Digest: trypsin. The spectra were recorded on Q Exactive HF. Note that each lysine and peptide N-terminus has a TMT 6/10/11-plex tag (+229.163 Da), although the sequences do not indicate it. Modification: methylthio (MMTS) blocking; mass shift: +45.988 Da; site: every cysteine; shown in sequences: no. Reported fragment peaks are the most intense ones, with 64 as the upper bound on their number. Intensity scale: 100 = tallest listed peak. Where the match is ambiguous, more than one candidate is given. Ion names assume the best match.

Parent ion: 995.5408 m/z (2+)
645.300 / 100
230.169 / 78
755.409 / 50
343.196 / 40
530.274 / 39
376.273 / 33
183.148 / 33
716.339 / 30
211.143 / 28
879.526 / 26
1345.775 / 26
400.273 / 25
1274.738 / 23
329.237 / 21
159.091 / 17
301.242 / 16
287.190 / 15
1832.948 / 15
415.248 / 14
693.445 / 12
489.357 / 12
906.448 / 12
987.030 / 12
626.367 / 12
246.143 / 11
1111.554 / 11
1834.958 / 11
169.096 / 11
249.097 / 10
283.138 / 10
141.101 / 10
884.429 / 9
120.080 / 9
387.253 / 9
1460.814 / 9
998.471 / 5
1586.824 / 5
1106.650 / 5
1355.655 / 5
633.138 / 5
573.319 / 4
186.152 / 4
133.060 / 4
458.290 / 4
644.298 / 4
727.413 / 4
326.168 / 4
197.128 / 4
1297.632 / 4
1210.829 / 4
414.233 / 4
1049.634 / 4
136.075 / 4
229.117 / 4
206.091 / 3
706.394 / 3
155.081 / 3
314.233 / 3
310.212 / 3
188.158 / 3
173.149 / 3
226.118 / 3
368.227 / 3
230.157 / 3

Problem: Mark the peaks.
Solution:
376.273  y1 +K
489.357  y2 +I
693.445  y4 +GF
879.526  y5 +W
1049.634  y7 +GI
1106.650  y8 +G
1274.738  y10 +PA
1345.775  y11 +A
1460.814  y12 +D
287.190  b1 +G
415.248  b2 +Q
530.274  b3 +D
645.300  b4 +D
716.339  b5 +A
884.429  b7 +PA
998.471  b9 +GG
1111.554  b10 +I
1297.632  b11 +W
387.253  a2
987.030  precursor-17^2
141.101  int. AP-28
169.096  int. AP
226.118  int. PAG
283.138  int. PAGG
120.080  imm(F)
159.091  imm(W)
230.169  cleaved tag

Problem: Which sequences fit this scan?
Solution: GQDDAPAGGIWGFIK (very high)

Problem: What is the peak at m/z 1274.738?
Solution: Ion y10 is the peak at m/z 1274.738: the last 10 residues (PAGGIWGFIK), charge 1+.

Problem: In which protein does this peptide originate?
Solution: Protein PRRC1 (Prrc1, Q3UPH1, Mus musculus), residues 202 to 216; the same sequence is also encoded elsewhere (other genes: 1).